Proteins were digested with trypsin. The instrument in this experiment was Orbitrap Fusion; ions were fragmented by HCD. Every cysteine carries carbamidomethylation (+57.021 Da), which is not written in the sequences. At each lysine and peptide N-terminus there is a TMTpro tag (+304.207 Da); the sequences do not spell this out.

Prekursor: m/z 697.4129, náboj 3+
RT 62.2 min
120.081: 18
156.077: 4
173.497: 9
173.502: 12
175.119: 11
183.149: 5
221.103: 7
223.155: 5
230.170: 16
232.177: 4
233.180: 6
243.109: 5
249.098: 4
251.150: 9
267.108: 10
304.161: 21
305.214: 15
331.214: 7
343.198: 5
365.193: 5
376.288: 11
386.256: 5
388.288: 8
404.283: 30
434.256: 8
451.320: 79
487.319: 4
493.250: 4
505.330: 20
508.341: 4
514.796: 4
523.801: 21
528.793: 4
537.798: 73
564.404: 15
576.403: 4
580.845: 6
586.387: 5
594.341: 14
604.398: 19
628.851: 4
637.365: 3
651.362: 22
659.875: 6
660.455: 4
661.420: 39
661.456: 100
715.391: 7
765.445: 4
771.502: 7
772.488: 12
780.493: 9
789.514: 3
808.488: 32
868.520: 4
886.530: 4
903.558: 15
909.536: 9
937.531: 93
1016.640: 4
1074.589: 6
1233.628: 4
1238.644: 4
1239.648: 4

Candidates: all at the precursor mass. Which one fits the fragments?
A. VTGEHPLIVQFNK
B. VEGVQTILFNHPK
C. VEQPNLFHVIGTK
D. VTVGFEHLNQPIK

VTVGFEHLNQPIK, option D. Matched b and y ion counts: 3 for A, 2 for B, 2 for C and 17 for D.

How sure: 0.99
What each peak is: 120.081 is imm. F, 223.155 is int(HL-CO), 243.109 is int(NQ), 249.098 is int(EH-H2O), 251.150 is int(HL), 267.108 is int(EH), 305.214 is cleaved tag, 365.193 is int(HLN), 376.288 is a1+, 404.283 is b1+, 451.320 is y1+, 487.319 is b2-H2O+, 493.250 is int(HLNQ), 505.330 is b2+, 528.793 is b7-H2O++, 537.798 is b7++, 564.404 is y2+, 576.403 is a3+, 586.387 is b3-H2O+, 594.341 is b8++, 604.398 is b3+, 651.362 is b9++, 661.420 is b4+, 661.456 is y3+, 715.391 is b10++, 771.502 is y4-H2O+, 772.488 is y4-NH3+, 780.493 is a5+, 789.514 is y4+, 808.488 is b5+, 886.530 is y5-NH3+, 903.558 is y5+, 909.536 is a6+, 937.531 is b6+, 1016.640 is y6+, 1074.589 is b7+